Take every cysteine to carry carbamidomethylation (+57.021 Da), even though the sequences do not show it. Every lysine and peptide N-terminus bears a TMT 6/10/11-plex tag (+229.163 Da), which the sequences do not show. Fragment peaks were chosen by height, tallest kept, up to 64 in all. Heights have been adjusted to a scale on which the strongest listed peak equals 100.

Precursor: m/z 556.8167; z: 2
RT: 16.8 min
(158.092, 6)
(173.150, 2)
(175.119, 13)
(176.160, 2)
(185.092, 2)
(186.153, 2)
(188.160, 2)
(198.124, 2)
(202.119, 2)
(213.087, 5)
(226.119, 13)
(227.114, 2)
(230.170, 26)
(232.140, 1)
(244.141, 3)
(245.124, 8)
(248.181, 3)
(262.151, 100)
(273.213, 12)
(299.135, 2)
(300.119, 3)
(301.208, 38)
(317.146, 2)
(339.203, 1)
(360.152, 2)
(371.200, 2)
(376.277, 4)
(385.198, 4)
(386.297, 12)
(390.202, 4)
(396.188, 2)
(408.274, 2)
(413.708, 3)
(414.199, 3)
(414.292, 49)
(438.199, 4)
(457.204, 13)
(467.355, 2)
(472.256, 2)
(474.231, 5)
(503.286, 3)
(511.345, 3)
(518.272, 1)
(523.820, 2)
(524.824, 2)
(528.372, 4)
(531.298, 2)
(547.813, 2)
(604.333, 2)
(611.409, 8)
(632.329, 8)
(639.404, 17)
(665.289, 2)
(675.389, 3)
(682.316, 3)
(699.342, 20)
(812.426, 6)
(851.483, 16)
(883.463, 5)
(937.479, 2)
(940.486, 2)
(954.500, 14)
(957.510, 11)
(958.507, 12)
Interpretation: ALPQPDSR
Match probability: 99%
Elemental formula: C45[13C]4H82N13[15N]O15
Theoretical neutral mass: 1111.6189 Da
Intensity explained: 76%
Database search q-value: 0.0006
Observed mass: 1111.619 Da
Residues the ladder does not order: P5-D6
Peak identities: 175.119: y1, 262.151: y2, 474.231: y4, 699.342: y6, 812.426: y7, 301.208: b1, 414.292: b2, 511.345: b3, 639.404: b4, 851.483: b6, 158.092: y1-NH3, 244.141: y2-H2O, 245.124: y2-NH3, 360.152: y3-NH3, 457.204: y4-NH3, 682.316: y6-NH3, 273.213: a1, 386.297: a2, 611.409: a4, 547.813: prec-H2O(2+), 185.092: internal PD-CO, 198.124: internal PQ-CO, 213.087: internal PD, 226.119: internal PQ, 300.119: internal PDS, 339.203: internal LPQ, 438.199: internal PQPD, 230.170: cleaved tag

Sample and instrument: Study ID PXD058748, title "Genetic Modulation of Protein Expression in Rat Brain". The sample material stems from Rattus norvegicus. Conditions of this sample: material: whole brain. Digestion: trypsin. Instrument: Orbitrap Fusion (fragmentation by HCD).